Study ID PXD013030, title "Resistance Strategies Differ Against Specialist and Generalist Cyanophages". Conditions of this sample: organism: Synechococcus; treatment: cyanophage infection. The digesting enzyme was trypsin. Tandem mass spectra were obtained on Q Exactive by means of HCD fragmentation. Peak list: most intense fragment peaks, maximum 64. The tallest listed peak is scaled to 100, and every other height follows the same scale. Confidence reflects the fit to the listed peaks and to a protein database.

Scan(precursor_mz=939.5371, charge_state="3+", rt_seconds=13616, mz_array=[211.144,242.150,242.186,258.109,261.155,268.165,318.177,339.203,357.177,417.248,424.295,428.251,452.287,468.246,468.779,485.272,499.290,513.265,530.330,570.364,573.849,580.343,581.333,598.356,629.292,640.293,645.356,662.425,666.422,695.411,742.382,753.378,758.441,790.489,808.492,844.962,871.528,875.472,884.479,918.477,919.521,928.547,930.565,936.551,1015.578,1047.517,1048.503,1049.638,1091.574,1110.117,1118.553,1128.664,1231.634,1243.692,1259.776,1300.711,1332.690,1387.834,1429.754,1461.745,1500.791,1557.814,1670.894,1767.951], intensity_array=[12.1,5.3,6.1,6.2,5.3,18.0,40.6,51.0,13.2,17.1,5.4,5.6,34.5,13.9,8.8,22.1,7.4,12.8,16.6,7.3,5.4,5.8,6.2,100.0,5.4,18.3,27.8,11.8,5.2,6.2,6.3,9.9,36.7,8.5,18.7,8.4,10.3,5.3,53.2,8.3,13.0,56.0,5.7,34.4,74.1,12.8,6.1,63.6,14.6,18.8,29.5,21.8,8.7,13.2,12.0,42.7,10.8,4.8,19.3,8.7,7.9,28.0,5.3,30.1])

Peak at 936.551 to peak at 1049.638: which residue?
Peak-to-peak difference 113.087; matches leucine or isoleucine (L/I), residue mass 113.084.

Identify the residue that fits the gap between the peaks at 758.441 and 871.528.
Gap: 113.087 | Match: leucine or isoleucine (L/I) | Residue mass: 113.084

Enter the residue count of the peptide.
28 amino acid residues.

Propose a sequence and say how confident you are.
1. LKAN(+0.98)AVPIQLPIGAEGDLSGIIDLVGNK - 98%

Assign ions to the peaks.
ion	m/z
b6	598.36
y10	1015.58
b10	1049.64
y9	928.55
y18++	884.48
b7-H2O++	339.20
y13	1300.71
y3	318.18
y7	758.44
PIQL internal	452.29
b9	936.55
y18	1767.95
y16	1557.81
y6	645.36
y11	1128.66
y14	1429.75
y22++	1110.12
b8	808.49
AVP internal	268.17
y4	417.25
y5	530.33
PIGAE internal	468.25
AN(+0.98)AV internal	357.18
y12	1243.69
b9-NH3	919.52
PI internal	211.14
b12	1259.78
PIQLPI internal	662.43
y8	871.53
b9++	468.78
b8-H2O	790.49
b17++	844.96
y15	1500.79
b5	499.29
a6	570.36
y15-NH3++	742.38
b7	695.41
AN(+0.98)A internal	258.11
b6-NH3	581.33
b2	242.19
b6-H2O	580.34
b4	428.25
b11++	573.85
y2	261.16
y17	1670.89
y18-H2O++	875.47
IQ internal	242.15
b14	1387.83

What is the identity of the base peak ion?
m/z 598.356 is identified as b6, representing the first 6 residues (LKANAV), charge 1+.

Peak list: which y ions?
y2, y3, y4, y5, y6, y7, y8, y9, y10, y11, y12, y13, y14, y15, y16, y17, y18 and y22.

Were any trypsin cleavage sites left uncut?
Missed cleavages: 1; C-terminal to K2.